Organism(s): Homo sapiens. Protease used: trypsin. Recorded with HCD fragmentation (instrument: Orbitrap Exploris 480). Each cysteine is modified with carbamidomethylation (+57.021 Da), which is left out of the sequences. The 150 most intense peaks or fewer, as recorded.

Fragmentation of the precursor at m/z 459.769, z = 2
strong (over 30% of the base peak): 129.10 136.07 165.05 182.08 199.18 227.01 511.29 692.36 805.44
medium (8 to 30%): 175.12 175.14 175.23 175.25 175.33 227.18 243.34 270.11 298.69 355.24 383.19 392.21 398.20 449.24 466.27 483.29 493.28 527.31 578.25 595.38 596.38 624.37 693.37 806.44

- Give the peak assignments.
  136.07,immonium Y
182.08,y1
199.18,a2
227.18,b2
270.11,internal-DGP
383.19,internal-DGPL
392.21,y3
449.24,y4
527.31,b5
624.37,b6
692.36,y6
693.37,y6 iso1
805.44,y7
806.44,y7 iso1

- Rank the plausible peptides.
  LLKDGPLY (confidence 99%)

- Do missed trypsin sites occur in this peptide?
  It contains 1, located after K3.